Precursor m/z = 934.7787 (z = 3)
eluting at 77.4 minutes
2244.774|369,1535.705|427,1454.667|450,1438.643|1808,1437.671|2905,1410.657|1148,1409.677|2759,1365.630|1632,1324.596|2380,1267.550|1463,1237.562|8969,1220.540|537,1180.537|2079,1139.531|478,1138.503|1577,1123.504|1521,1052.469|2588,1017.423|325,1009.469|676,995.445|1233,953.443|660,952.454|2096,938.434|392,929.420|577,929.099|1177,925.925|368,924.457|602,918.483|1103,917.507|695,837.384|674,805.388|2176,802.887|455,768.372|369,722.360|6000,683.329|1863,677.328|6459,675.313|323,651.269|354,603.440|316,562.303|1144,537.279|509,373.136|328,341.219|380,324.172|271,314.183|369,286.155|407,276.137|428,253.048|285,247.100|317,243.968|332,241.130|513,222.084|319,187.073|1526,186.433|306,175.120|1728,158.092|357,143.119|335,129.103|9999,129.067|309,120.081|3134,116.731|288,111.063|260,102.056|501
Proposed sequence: REIYDQFGEEGLKGGAGGTDGQGGTFR - 99%
Modifications: none; Elemental formula: C119H180N36O43; Share of listed intensity explained: 74%; Protein match: DnaJ homolog subfamily B member 4 (DNAJB4, Q9UDY4); Protein positions: 61-87; Organism: Homo sapiens; Precursor neutral mass: 2801.314 Da
Peak annotations: immonium E = 102.056 | immonium F = 120.081 | internal GA = 129.067 | y1-NH3 = 158.092 | y1 = 175.120 | internal GE = 187.073 | internal QF = 276.137 | b2 = 286.155 | internal KGGA = 314.183 | y6-H2O(2+) = 324.172 | internal GEEG = 373.136 | y5 = 537.279 | b4 = 562.303 | b5 = 677.328 | y15(2+) = 683.329 | y7 = 722.360 | y17(2+) = 768.372 | b14-H2O(2+) = 802.887 | b6 = 805.388 | y8 = 837.384 | a7 = 924.457 | y20(2+) = 925.925 | parent-NH3(3+) = 929.099 | y9 = 938.434 | b7 = 952.454 | y10 = 995.445 | b8 = 1009.469 | y11 = 1052.469 | y12 = 1123.504 | b9 = 1138.503 | y13 = 1180.537 | y14-NH3 = 1220.540 | y14 = 1237.562 | b10 = 1267.550 | b11 = 1324.596 | y15 = 1365.630 | a12 = 1409.677 | b12 = 1437.671

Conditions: Sample source (organism): Homo sapiens. Digestion enzyme: trypsin. Fragmentation was done with HCD.